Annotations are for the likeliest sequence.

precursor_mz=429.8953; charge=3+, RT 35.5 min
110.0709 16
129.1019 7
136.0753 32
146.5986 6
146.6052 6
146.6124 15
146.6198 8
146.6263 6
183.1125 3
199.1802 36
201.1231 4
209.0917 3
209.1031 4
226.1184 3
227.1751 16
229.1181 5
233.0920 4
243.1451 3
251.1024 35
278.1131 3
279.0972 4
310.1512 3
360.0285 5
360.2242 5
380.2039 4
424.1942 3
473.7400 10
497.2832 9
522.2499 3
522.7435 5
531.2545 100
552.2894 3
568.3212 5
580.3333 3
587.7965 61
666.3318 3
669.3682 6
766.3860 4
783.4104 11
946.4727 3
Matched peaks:
* 531.2545 = y9^2
* 587.7965 = y10^2
* 199.1802 = a2
* 251.1024 = DY-CO internal
* 136.0753 = imm. Y
* 227.1751 = b2
* 110.0709 = imm. H
* 783.4104 = y7
* 473.7400 = y8^2
* 497.2832 = y4
* 669.3682 = y6
* 568.3212 = y5
* 229.1181 = LD internal
* 360.2242 = y3
* 522.7435 = y9-NH3^2
* 201.1231 = LD-CO internal
* 279.0972 = DY internal
* 766.3860 = y7-NH3
* 380.2039 = HNK internal
* 209.1031 = AH internal
* 424.1942 = NTAH internal
* 522.2499 = y9-H2O^2
* 946.4727 = y8
* 243.1451 = NK internal
* 278.1131 = YN internal
* 310.1512 = TAH internal
Assignment: ILDYNTAHNKV [99%]
PTMs: none
Formula: C57H90N16O18
Theoretical neutral mass: 1286.6619 Da
Mass error: +1.7 ppm
Share of listed intensity explained: 84%
Bonds covered: 8 of 10
Protein match: E3 ubiquitin/ISG15 ligase TRIM25 (TRIM25, Q14258)
Location: 460-470
Residues whose order the peaks leave open: N9-V11

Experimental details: The sample was taken from Homo sapiens. Take into account that no protease digestion was applied to these peptides. Peptides were fragmented with HCD and the spectra were recorded on Orbitrap Fusion.